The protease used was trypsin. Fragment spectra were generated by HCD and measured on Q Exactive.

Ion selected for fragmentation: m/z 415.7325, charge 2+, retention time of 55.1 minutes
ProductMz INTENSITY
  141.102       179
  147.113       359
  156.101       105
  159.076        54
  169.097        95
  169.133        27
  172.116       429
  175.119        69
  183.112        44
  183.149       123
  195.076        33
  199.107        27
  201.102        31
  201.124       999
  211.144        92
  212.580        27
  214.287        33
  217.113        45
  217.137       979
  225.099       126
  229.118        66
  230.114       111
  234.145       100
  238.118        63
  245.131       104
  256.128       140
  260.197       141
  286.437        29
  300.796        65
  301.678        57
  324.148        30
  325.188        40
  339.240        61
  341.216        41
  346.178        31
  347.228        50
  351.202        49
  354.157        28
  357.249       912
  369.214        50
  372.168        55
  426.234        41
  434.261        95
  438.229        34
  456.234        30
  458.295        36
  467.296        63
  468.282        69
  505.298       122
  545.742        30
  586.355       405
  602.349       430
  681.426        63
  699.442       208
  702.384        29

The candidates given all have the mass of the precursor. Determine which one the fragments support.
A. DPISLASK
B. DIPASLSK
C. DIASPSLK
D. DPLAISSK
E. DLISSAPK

B - DIPASLSK. Counting the matched b and y ions gives 3 for A, 8 for B, 6 for C, 4 for D and 4 for E.

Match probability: 0.90
Interpreted peaks:
201.124 → a2
602.349 → y6
147.113 → y1
256.128 → internal PAS
505.298 → y5
234.145 → y2
434.261 → y4
229.118 → b2
238.118 → internal PAS-H2O
301.678 → y6++
347.228 → y3
369.214 → internal IPAS